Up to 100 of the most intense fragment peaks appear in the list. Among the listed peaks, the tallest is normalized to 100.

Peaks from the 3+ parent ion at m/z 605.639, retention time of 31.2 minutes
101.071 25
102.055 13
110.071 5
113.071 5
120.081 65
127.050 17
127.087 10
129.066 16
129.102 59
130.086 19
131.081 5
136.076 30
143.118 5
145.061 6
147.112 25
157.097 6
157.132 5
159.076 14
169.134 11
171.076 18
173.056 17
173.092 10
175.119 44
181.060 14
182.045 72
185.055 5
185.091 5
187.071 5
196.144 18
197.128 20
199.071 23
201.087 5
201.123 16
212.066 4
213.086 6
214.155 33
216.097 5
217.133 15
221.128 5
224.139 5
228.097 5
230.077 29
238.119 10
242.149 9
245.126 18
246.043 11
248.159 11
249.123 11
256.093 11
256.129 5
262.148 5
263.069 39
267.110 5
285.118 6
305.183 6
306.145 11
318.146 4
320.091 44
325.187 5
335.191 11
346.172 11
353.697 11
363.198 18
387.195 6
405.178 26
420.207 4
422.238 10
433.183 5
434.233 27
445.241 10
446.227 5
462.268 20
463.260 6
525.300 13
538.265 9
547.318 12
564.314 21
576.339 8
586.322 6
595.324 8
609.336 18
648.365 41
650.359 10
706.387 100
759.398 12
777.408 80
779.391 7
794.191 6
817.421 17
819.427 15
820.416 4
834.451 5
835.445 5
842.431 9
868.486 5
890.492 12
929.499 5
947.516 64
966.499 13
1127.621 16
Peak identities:
175.119	y1 +R
262.148	y2 +S
363.198	y3 +T
462.268	y4 +V
609.336	y5 +F
706.387	y6 +P
353.697	y6^2+
834.451	y7 +Q
1127.621	y10 +PPV
564.314	y10^2+
173.056	b2 +GD
230.077	b3 +G
245.126	y2-NH3
346.172	y3-NH3
445.241	y4-NH3
817.421	y7-NH3
212.066	b3-H2O
145.061	a2
325.187	int(PVQ)
422.238	int(PPVQ)
101.071	Q immonium
120.081	F immonium
Proposed peptide: GDGTDNKPPVQPFVTSR - 99%
Mods: none
Calculated monoisotopic mass: 1813.8959 Da
Neutral mass: 1813.895 Da
Order not shown by the fragments: G1-D2, T4-K7, P8-V10

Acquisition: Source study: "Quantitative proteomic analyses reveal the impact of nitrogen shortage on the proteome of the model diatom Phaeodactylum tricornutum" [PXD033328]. Sample source (organism): Phaeodactylum tricornutum. Sample details: strain: Pt1 CCMP2561; material: cells; time: 7 days. Proteolytic enzyme: trypsin. Acquired on Q Exactive HF with HCD.